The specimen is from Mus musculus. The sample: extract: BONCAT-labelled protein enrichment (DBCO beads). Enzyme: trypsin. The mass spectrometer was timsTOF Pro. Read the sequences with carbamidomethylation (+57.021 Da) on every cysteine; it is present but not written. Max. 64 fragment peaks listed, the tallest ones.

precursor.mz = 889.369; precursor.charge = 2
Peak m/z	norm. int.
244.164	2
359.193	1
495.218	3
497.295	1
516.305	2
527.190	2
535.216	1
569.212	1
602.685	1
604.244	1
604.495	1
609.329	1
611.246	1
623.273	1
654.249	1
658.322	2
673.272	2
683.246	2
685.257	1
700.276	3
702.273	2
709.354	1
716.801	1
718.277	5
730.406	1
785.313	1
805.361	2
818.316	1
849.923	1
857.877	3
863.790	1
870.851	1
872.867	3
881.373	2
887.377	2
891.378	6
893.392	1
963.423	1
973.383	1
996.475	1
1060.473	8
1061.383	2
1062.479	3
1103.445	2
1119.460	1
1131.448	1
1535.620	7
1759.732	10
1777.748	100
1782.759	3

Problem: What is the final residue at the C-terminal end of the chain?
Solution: Lysine, K.

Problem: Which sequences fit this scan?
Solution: LENCSNPASM(+15.99)GNQDPK
Probability correct: 90%
Runners-up: n/a

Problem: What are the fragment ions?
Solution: 1777.748 p; 1060.473 y10; 1535.620 y14; 718.277 b6; 700.276 b6-18; 244.164 y2; 805.361 y7; 658.322 y6; 604.244 b5; 359.193 y3; 996.475 y10-64; 963.423 y9

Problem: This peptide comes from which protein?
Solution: Zinc finger protein 37 (Zfp37, P17141), residues 33 to 48.

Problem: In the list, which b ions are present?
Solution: b5 and b6.